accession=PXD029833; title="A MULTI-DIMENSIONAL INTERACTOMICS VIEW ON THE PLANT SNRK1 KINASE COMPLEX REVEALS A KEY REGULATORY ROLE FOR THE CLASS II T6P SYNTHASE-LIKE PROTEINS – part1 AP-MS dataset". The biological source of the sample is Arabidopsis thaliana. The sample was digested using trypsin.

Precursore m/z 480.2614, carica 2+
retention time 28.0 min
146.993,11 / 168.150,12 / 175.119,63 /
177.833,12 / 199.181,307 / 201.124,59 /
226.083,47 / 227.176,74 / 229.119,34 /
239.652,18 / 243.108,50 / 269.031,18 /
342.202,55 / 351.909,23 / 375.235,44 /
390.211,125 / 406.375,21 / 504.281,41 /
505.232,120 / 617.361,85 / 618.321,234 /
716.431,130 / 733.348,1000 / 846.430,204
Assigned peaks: 175.12 y1; 505.23 y4; 618.32 y5; 733.35 y6; 846.43 y7; 227.18 b2; 342.20 b3; 199.18 a2; 201.12 int LD-CO; 229.12 int LD
Possible sequences: {"LLDLESNR": 0.99}
Calculated monoisotopic mass: 958.5084 Da; Precursor error: -0.1 ppm; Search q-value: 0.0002; Order not shown by the fragments: E5-N7
Probably mixed in: NQVLESLR (2+, m/z 479.77): 243.11 b2; 375.24 y3; 504.28 y4; 617.36 y5; 716.43 y6